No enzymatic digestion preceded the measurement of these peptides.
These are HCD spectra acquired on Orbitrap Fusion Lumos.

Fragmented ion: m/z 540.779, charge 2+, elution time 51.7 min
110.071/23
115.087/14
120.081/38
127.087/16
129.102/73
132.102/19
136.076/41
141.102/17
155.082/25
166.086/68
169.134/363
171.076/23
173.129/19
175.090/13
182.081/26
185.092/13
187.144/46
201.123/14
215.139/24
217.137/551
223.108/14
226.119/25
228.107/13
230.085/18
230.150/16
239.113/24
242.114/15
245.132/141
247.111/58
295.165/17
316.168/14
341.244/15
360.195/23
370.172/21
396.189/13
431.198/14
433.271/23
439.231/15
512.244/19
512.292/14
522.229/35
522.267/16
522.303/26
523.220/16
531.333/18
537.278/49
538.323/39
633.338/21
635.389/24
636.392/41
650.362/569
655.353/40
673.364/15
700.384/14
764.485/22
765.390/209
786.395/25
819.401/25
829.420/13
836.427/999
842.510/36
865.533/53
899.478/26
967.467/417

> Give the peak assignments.
y1: 182.081
y4: 537.278
y5: 650.362
y6: 765.390
y7: 836.427
y8: 967.467
b2: 245.132
b3: 316.168
b4: 431.198
b6: 700.384
b8: 899.478
y5-NH3: 633.338
y7-NH3: 819.401
a2: 217.137
imm Y: 136.076

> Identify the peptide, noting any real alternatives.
{"IMADIRAQY": 0.99}

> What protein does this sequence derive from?
Keratin, type I cytoskeletal 18 (KRT18, P05783), residues 248 to 256.

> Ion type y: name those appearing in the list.
y1, y4, y5, y6, y7 and y8.